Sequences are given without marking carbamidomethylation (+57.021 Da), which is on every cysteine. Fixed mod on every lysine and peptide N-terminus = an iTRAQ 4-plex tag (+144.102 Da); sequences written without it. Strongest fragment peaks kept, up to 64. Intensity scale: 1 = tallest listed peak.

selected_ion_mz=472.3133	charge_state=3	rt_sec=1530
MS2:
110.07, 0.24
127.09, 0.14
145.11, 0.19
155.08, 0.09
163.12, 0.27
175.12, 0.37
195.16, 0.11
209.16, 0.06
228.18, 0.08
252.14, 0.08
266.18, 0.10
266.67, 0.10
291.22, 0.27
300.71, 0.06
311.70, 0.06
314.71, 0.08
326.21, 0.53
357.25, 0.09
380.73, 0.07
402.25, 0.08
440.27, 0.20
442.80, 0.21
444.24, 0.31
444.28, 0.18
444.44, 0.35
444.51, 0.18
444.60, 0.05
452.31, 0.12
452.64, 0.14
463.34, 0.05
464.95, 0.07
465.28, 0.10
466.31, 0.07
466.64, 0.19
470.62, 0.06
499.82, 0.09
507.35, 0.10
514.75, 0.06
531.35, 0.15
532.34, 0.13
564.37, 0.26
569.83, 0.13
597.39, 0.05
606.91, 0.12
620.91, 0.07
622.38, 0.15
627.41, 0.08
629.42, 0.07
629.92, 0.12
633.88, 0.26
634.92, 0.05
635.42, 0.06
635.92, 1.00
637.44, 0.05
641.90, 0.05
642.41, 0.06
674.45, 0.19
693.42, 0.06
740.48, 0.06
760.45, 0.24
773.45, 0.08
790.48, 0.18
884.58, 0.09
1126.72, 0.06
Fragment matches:
- whole tag, 145.11
- y1, 175.12
- b1++, 209.16
- b2++, 266.18
- b3++, 314.71
- y3, 402.25
- y6++, 442.80
- precursor-H2O+++, 466.31
- precursor-NH3+++, 466.64
- y7++, 499.82
- b5++, 507.35
- b2, 531.35
- b6++, 564.37
- NPLK internal, 597.39
- b7++, 620.91
- y4, 674.45
- y6, 884.58
Shortlist:
#1 KNPLKNLR: 0.99
Precursor mass error: +2.5 ppm
Share of listed intensity explained: 25%
Backbone bonds with an ion: 7 of 7
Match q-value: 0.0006
Protein: Large ribosomal subunit protein uL4 (RPL4, P36578)
Protein positions: 316-323
Order taken from the database: none

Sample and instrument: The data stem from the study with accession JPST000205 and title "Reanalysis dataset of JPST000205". Species of origin: Homo sapiens. Conditions of this sample: strain: HCT116; material: cells; health: colorectal cancer; itraq mix: metastatic clone (116, 117) vs non-metastatic parent clone (114, 115). Cleaved with trypsin. Spectra from LTQ Orbitrap Velos.